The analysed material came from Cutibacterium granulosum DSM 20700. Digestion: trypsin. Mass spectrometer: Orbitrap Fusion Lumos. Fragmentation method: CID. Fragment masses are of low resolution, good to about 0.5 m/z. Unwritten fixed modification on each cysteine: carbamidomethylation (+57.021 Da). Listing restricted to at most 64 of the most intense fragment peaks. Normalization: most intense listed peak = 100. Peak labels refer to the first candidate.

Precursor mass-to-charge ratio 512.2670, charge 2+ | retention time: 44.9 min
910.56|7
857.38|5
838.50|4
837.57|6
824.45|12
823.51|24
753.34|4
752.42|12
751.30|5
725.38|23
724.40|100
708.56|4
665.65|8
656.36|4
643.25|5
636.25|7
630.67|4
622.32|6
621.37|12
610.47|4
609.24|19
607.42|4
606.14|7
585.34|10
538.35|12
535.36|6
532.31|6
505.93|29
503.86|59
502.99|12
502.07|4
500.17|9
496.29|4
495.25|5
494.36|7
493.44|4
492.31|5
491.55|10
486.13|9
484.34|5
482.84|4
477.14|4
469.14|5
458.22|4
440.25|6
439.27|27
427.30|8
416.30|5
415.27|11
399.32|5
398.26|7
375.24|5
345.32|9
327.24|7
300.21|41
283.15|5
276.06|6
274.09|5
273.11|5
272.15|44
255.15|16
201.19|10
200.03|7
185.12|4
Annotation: y3 (439.27); y4 (538.35); y5 (609.24); y6 (724.40); y7 (837.57); b2 (300.21); b3 (415.27); b4 (486.13); b5 (585.34); a2 (272.15); y3 isotope (440.25); y6 isotope (725.38); y7 isotope (838.50)
Peptide matches:
  WLDAVYTR (0.99)
Theoretical neutral mass: 1022.5185 Da
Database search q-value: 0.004
Observed mass: 1022.519 Da